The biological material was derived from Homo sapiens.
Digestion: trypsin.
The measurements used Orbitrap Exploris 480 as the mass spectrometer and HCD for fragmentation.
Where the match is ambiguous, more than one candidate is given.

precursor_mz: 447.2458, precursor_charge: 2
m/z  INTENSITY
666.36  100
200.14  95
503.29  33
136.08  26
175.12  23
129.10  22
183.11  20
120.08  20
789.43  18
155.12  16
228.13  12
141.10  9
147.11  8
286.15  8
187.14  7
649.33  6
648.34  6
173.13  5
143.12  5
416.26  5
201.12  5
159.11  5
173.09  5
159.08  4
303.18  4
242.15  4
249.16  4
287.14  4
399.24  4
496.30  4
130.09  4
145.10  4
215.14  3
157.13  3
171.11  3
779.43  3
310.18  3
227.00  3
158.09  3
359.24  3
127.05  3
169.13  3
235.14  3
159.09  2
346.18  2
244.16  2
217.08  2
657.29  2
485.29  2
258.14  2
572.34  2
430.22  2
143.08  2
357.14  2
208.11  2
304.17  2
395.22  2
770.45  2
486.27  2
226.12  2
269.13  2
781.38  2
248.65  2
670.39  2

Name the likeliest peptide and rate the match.
NIYSLQR
How sure: secure, 99%
Competing matches: none

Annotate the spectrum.
ion	m/z
immonium Y	136.08
y1-NH3+	158.09
internal-SL-CO	173.13
y1+	175.12
internal-SL-H2O	183.11
a2+	200.14
internal-SL	201.12
b2+	228.13
internal-LQ	242.15
y2-NH3+	286.15
y2+	303.18
y3-NH3+	399.24
y3+	416.26
y4-NH3+	486.27
y4+	503.29
y5-NH3+	649.33
y5+	666.36

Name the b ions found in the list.
b2.

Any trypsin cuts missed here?
It has none.